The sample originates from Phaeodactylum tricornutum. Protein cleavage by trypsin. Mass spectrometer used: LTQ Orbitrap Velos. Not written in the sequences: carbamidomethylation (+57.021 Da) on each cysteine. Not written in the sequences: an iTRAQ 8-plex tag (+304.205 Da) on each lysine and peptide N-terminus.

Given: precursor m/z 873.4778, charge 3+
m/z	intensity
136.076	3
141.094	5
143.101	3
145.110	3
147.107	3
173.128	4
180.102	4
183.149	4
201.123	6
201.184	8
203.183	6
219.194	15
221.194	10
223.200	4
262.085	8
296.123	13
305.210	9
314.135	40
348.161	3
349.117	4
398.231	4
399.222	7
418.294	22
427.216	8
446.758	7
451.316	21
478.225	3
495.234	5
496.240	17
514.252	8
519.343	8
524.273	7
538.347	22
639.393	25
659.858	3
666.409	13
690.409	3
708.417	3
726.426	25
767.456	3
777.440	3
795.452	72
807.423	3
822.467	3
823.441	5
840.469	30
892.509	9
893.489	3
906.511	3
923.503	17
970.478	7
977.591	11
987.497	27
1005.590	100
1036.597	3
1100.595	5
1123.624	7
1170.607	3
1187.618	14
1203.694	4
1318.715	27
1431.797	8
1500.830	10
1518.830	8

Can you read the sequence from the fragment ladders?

Given a precursor m/z of 873.4778 and a charge of 3+, the neutral mass equals 2617.412 Da.

y ladder, read from the C-terminal end, beginning with water plus a proton (19.018):
y1 451.316: +432.298 = K(+304.21)
y2 538.347: +87.031 = S
y3 639.393: +101.046 = T
y4 726.426: +87.033 = S
y5 840.469: +114.043 = N
y6 987.497: +147.028 = M(+15.99)
y7 1100.595: +113.098 = L/I
y8 1187.618: +87.023 = S
From the last y ion to the whole peptide (MH+): 1430.80 = a gap, left open

Series: b; read from: N-terminus; start: a proton (1.007):
b1 418.294: +417.287 = L/I with the terminal +304.21
b2 519.343: +101.049 = T
b3 666.409: +147.066 = F
b4 795.452: +129.043 = E
b5 892.509: +97.057 = P
b6 1005.590: +113.081 = L/I
b8 1203.694: +198.104 = a gap consistent with P + T
b9 1318.715: +115.021 = D
b10 1431.797: +113.082 = L/I
b11 1518.830: +87.033 = S

These singly charged ions give only part of the sequence: LTFEPL[198.104]DLSLM[Oxidation]NSTSK. L stands for leucine or isoleucine, which have the same mass.

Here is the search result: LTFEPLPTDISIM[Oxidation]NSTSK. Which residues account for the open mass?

- PT: calculated 198.100, observed 198.104
Calculated mass 2617.413 Da; observed 2617.412 Da.

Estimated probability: 99%
Assignments: 451.316: y1+, 538.347: y2+, 639.393: y3+, 726.426: y4+, 840.469: y5+, 987.497: y6+, 1100.595: y7+, 1187.618: y8+, 807.423: y12++, 418.294: b1+, 519.343: b2+, 666.409: b3+, 795.452: b4+, 892.509: b5+, 1005.590: b6+, 1203.694: b8+, 1318.715: b9+, 1431.797: b10+, 1518.830: b11+, 708.417: y4-H2O+, 823.441: y5-NH3+, 923.503: y6-CH4SO+, 970.478: y6-NH3+, 1123.624: y8-CH4SO+, 777.440: b4-H2O+, 1500.830: b11-H2O+, 767.456: a4+, 977.591: a6+, 173.128: internal IS-CO, 201.123: internal IS, 262.085: internal M[Oxidation]N, 296.123: internal PTD-H2O, 314.135: internal PTD, 349.117: internal M[Oxidation]NS, 427.216: internal LPTD, 514.252: internal PTDIS, 524.273: internal PLPTD, 305.210: whole tag